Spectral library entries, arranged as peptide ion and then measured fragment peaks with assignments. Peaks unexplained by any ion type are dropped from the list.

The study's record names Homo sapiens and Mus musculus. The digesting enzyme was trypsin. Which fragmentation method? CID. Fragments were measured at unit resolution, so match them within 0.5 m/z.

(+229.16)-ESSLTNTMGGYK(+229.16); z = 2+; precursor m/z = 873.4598
359.28,61 <b_1+>
376.24,46 <y_1+>
446.25,21 <b_2+>
505.18,19 <a_3+>
533.10,27 <b_3+>
596.23,35 <y_3+>
646.29,56 <b_4+>
653.27,100 <y_4+>
747.24,68 <b_5+>
784.29,70 <y_5+>
785.41,21 <y_5+ M+1>
843.33,50 <b_6-H2O+>
861.31,36 <b_6+>
862.20,22 <b_6+ M+1>
864.17,64 <precursor-H2O++>
885.39,45 <y_6+>
962.47,20 <b_7+>
999.19,53 <y_7+>
1000.12,33 <y_7+ M+1>
1093.41,30 <b_8+>
1100.40,87 <y_8+>
1101.56,29 <y_8+ M+1>
1300.44,26 <y_10+>
1370.28,58 <b_11+>
1387.28,41 <y_11+>
Chance of being right: 99%

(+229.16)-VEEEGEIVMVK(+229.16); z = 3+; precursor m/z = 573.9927
303.82,4 <y_3++>
353.18,4 <y_4++>
376.16,38 <y_1+>
377.18,7 <y_1+ M+1>
474.15,2 <y_6++>
475.21,36 <y_2+>
476.19,8 <y_2+ M+1>
508.14,11 <b_7++>
557.79,100 <b_8++>
567.72,22 <y_8++>
606.26,30 <y_3+>
607.40,4 <y_3+ M+1>
623.34,74 <b_9++>
631.96,2 <y_9++>
672.82,98 <b_10++>
705.34,7 <y_4+>
902.43,6 <b_6+>
903.35,2 <b_6+ M+1>
1015.38,7 <b_7+>
1016.30,3 <b_7+ M+1>
Chance of being right: 99%

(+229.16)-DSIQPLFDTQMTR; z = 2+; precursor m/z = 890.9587
345.13,20 <b_1+>
517.23,16 <a_3+>
545.34,18 <b_3+>
636.17,60 <y_5+>
637.20,21 <y_5+ M+1>
673.51,100 <b_4+>
751.16,18 <y_6+>
898.30,11 <y_7+>
1030.44,12 <b_7+>
1108.32,69 <y_9+>
1109.35,36 <y_9+ M+1>
1145.31,65 <b_8+>
1146.18,28 <b_8+ M+1>
1436.35,28 <y_12+>
1437.48,11 <y_12+ M+1>
Chance of being right: 99%